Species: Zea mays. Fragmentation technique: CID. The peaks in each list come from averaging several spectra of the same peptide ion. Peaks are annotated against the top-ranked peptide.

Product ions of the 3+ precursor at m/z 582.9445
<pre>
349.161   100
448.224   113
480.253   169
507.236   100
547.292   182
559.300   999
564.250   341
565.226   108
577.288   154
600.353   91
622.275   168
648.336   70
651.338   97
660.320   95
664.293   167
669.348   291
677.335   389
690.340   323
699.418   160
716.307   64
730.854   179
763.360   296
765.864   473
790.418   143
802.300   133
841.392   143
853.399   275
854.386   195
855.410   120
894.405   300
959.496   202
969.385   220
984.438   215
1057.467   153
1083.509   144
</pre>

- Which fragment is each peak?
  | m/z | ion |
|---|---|
| 559.300 | y5 |
| 690.340 | y6 +M |
| 853.399 | y7 +Y |
| 984.438 | y8 +M |
| 1083.509 | y9 +V |
| 660.320 | y11^2 +HV |
| 765.864 | y13^2 +PN |
| 565.226 | b5 |
| 664.293 | b6 +V |
| 763.360 | b7 +V |
| 894.405 | b8 +M |
| 1057.467 | b9 +Y |
| 349.161 | internal PNH |
| 448.224 | internal PNHV |
| 547.292 | internal PNHVV |

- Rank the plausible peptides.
  DTPNHVVMYMPEVSK 0.99